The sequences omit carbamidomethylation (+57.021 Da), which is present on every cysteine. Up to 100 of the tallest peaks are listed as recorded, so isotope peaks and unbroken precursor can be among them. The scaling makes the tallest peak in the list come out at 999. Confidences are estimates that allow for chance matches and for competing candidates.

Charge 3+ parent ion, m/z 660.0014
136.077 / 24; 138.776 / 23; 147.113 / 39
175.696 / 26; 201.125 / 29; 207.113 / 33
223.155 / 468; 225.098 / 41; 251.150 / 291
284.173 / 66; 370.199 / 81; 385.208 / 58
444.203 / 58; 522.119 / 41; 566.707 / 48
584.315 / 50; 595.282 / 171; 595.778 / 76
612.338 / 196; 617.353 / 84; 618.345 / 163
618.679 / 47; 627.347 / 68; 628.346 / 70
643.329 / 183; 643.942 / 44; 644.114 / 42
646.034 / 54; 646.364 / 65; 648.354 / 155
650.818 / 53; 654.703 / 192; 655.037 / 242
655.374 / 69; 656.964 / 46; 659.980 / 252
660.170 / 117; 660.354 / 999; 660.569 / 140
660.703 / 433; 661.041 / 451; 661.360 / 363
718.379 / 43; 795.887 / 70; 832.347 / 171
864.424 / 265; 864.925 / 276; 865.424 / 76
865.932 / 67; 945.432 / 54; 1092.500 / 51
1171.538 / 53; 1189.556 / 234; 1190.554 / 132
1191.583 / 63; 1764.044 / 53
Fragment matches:
y1	147.113
y2	284.173
y3	444.203
y6	832.347
y7	945.432
y8	1092.500
y9	1189.556
y9^2	595.282
y13^2	795.887
y14^2	864.424
b2	251.150
y9-18	1171.538
y10-17^2	650.818
b3-18	370.199
b6-18	643.329
a2	223.155
int(HS)	225.098
y9^2 13C	595.778
y14^2 13C	864.925
y14^2 13C2	865.424
y14^2 13C3	865.932
y9 13C	1190.554
Interpretation: HIHSSVKPFICEVCHK
Reliability: secure
Mods: only the fixed ones | Calculated monoisotopic mass: 1976.9713 Da | Share of listed intensity explained: 38% | Protein match: Histone-lysine N-methyltransferase MECOM (MECOM, Q03112) | Measured neutral mass: 1976.982 Da

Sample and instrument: Sample origin: Homo sapiens. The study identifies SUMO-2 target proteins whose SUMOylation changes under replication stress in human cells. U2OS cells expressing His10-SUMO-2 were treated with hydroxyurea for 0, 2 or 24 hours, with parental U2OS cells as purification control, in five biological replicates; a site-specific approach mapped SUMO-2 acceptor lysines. Enzyme used for proteolysis: trypsin. The spectra were recorded with HCD fragmentation.